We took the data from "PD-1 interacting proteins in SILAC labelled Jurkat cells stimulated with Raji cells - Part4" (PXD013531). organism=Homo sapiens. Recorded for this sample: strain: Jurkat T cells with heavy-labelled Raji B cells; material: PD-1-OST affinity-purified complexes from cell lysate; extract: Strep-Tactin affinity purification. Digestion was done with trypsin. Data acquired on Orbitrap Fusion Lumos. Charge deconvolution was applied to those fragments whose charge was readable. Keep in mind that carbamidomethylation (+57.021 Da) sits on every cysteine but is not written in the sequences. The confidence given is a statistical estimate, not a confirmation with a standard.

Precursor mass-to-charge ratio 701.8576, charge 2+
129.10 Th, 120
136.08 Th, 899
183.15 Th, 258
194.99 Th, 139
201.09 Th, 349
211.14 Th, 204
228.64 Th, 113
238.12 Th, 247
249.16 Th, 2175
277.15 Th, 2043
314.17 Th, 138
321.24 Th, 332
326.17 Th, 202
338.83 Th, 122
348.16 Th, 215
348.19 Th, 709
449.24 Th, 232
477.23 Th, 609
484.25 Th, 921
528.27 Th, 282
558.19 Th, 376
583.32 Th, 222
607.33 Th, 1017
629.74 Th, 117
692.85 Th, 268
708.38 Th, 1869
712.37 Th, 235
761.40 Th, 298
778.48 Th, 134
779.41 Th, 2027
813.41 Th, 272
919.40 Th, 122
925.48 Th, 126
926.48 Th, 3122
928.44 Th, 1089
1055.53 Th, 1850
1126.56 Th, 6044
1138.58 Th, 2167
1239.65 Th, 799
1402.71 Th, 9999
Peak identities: 321.24 (y2+ +R[Label:13C(6)15N(4)]K[Label:13C(6)15N(2)]), 607.33 (y5+ +GND), 708.38 (y6+ +T), 779.41 (y7+ +A), 926.48 (y8+ +F), 1055.53 (y9+ +E), 528.27 (y9++), 1126.56 (y10+ +A), 1239.65 (y11+ +L), 277.15 (b2+ +YL), 348.19 (b3+ +A), 477.23 (b4+ +E), 761.40 (y7-H2O+), 249.16 (a2+), 449.24 (a4+), 692.85 (parent-H2O++), 1402.71 (parent+), 201.09 (internal AE), 314.17 (internal LAE), 348.16 (internal AEF), 136.08 (imm Y)
Candidate peptides:
1) YLAEFATGNDR[Label:13C(6)15N(4)]K[Label:13C(6)15N(2)] 0.99
Calculated monoisotopic mass: 1401.7007 Da; Mass error: -0.1 ppm; Share of listed intensity explained: 83%; Bonds covered: 8 of 11; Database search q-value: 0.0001; Source protein: 14-3-3 protein epsilon (YWHAE, P62258); Residues: 131-142; Organism: Homo sapiens; Order not shown by the fragments: G8-D10, R11-K12